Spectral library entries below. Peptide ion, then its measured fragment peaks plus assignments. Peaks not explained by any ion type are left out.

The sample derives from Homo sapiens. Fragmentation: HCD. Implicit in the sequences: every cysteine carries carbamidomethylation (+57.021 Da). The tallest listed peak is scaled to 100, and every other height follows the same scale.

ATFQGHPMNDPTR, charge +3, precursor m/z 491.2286
110.072 = 30 imm. H
120.081 = 45 imm. F
145.097 = 26 a2
167.093 = 9 int. GH-CO
173.092 = 25 b2
175.119 = 24 y1
195.088 = 19 int. GH
229.101 = 3 int. PM
276.133 = 9 int. FQ
323.147 = 5 int. QGH
355.211 = 4 y3-H2O
373.219 = 98 y3
415.692 = 6 y7 2+
433.868 = 5 y11 3+
470.215 = 21 int. FQGH
475.216 = 4 y8-H2O 2+
512.732 = 15 y9 2+
567.762 = 17 y10-H2O 2+
568.252 = 24 y10-NH3 2+
576.765 = 6 y10 2+
602.283 = 9 y5
650.296 = 39 y11 2+
733.327 = 6 y6
830.380 = 100 y7
1024.466 = 9 y9
Estimated confidence: high, 99%

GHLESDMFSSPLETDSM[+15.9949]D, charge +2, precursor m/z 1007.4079
120.081 = 5 imm. F
195.088 = 29 b2
211.144 = 13 int. PL
217.083 = 14 y2-CH4SO
235.075 = 16 int. SM[+15.9949]
281.080 = 79 y2
304.115 = 16 y3-CH4SO
308.173 = 31 b3
340.188 = 17 int. PLE
350.103 = 12 y3-H2O
368.112 = 79 y3
437.217 = 16 b4
441.235 = 15 int. PLET
465.131 = 10 y4-H2O
483.144 = 11 y4
556.265 = 36 int. PLETD
566.179 = 15 y5-H2O
584.190 = 37 y5
621.263 = 11 b6-H2O
639.278 = 34 b6
643.296 = 12 int. PLETDS
695.227 = 11 y6-H2O
713.225 = 16 y6
770.316 = 66 b7
826.312 = 13 y7
859.367 = 17 y8-CH4SO
889.394 = 11 a8
905.358 = 31 y8-H2O
917.384 = 63 b8
923.365 = 100 y8
986.405 = 9 b9-H2O
992.401 = 10 y9-H2O
1004.427 = 52 b9
1010.399 = 16 y9
1073.428 = 56 b10-H2O
1091.452 = 98 b10
1301.578 = 33 b12
1430.622 = 36 b13
1646.724 = 13 b15
Estimated confidence: high, 99%

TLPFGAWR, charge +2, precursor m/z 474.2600
120.081 = 5 imm. F
158.093 = 2 y1-NH3
175.119 = 8 y1
187.144 = 92 a2
215.139 = 16 b2
217.134 = 34 int. PF-CO
245.128 = 14 int. PF
302.149 = 3 int. PFG
344.173 = 3 y2-NH3
361.199 = 3 y2
367.193 = 74 y6 2+
373.186 = 2 int. PFGA
432.234 = 3 y3
472.232 = 1 y4-NH3
489.257 = 68 y4
559.264 = 1 int. PFGAW
619.301 = 1 y5-NH3
636.325 = 63 y5
716.351 = 5 y6-NH3
733.377 = 100 y6
Estimated confidence: high, 99%